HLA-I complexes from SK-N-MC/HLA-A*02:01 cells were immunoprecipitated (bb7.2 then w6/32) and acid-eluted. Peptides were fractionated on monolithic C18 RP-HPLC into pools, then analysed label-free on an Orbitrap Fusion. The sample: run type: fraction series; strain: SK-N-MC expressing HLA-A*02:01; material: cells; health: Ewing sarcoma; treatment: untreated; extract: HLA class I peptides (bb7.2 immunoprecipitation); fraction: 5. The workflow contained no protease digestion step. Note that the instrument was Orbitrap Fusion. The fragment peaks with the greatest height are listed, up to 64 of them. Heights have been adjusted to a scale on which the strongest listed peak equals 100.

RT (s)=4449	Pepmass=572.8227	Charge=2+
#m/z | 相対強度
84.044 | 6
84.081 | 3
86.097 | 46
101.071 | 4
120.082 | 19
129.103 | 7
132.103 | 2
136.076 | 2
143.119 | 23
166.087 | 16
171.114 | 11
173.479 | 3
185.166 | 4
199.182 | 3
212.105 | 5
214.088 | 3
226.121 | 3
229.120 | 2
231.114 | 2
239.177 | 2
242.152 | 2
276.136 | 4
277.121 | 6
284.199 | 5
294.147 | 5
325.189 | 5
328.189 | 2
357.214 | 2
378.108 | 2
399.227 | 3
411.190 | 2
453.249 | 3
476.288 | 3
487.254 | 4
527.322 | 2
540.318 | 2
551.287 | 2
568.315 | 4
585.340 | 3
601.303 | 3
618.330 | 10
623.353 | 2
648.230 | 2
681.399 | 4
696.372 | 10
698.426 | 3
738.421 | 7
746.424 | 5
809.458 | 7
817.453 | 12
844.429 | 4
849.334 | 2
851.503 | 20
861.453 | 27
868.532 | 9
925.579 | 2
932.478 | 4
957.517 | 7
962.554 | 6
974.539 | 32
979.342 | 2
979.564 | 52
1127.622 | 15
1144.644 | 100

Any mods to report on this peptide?
Negative.

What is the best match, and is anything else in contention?
GLIDKPNLQF (prob. 99%)

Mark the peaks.
- 166.087: y1
- 294.147: y2
- 618.330: y5
- 746.424: y6
- 861.453: y7
- 974.539: y8
- 171.114: b2
- 284.199: b3
- 399.227: b4
- 527.322: b5
- 738.421: b7
- 851.503: b8
- 979.564: b9
- 276.136: y2-H2O
- 277.121: y2-NH3
- 601.303: y5-NH3
- 844.429: y7-NH3
- 957.517: y8-NH3
- 143.119: a2
- 1144.644: p
- 212.105: internal PN
- 229.120: internal ID
- 242.152: internal LQ
- 325.189: internal PNL
- 357.214: internal IDK
- 453.249: internal PNLQ
- 84.044: immonium Q-NH3
- 84.081: immonium K-NH3
- 86.097: immonium L/I
- 101.071: immonium Q
- 120.082: immonium F

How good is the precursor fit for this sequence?
The computed m/z is 572.8217; the error is therefore +1.8 ppm.

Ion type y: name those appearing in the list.
y1, y2, y5, y6, y7 and y8.

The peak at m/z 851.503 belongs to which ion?
The signal at m/z 851.503 is annotated b8: the first 8 residues (GLIDKPNL), charge 1+.